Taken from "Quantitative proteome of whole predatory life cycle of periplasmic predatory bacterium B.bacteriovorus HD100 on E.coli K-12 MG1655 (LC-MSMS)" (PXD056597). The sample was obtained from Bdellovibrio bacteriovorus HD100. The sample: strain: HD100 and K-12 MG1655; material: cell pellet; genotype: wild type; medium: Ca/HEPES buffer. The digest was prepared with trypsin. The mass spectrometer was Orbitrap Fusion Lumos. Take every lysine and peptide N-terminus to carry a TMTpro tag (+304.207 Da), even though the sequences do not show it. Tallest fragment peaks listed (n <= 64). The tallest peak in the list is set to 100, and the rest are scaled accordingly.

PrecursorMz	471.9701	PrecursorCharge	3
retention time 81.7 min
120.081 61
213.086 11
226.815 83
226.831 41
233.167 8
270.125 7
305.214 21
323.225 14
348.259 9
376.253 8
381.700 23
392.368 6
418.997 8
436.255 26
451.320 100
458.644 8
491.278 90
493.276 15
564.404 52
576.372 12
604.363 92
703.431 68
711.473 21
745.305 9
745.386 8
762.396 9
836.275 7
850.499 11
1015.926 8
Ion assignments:
mz,ion
451.320,y1 +K
564.404,y2 +L
711.473,y3 +F
376.253,b1 +A
491.278,b2 +D
604.363,b3 +L
703.431,b4 +V
850.499,b5 +F
348.259,a1
576.372,a3
120.081,immonium F
305.214,cleaved tag
First choice: ADLVFLK
Match confidence: high, 99%
Next best: none in contention
Formula: C55[13C]14H114N10[15N]4O16
Error: -0.3 ppm
Bonds covered: 6 of 6
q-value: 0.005
Protein's organism: Bdellovibrio bacteriovorus
Observed mass: 1412.888 Da
Residues whose order the peaks leave open: none